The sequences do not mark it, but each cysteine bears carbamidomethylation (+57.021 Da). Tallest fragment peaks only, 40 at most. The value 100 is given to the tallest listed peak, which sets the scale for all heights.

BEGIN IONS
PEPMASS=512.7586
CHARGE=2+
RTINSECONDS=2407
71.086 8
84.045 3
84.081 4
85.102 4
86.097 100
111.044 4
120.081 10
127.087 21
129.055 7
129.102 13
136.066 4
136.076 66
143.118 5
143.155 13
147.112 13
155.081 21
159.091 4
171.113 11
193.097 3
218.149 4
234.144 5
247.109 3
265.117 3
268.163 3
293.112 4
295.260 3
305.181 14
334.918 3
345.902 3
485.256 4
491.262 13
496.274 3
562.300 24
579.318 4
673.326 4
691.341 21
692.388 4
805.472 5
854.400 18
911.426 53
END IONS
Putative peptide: LGYEAWSAK [99%]
Molecular formula: C48H69N11O14
Calculated mass: 1023.5025 Da
Intensity explained: 74%
Backbone bonds with an ion: 8 of 8
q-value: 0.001
Precursor neutral mass: 1023.503 Da
Labelled peaks:
147.112 y1
218.149 y2
305.181 y3
491.262 y4
562.300 y5
691.341 y6
854.400 y7
911.426 y8
171.113 b2
129.102 y1-H2O
673.326 y6-H2O
143.118 a2
265.117 YE-CO internal
293.112 YE internal
84.045 Imm-E-H2O
84.081 Imm-K-NH3
86.097 Imm-L/I
136.076 Imm-Y
159.091 Imm-W

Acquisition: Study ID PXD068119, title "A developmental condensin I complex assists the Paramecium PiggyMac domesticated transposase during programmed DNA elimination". Sample species: Paramecium tetraurelia. The study asks how the Paramecium PiggyMac (Pgm) domesticated transposase and its PgmL partners are targeted during programmed DNA elimination. Proximity labelling proteomes of Pgm and PgmL4a revealed condensin I subunits, and immunoprecipitations of a developmental condensin tested its physical links to the cleavage machinery. Peptides were produced with trypsin as the protease. The instrument used was timsTOF Pro 2.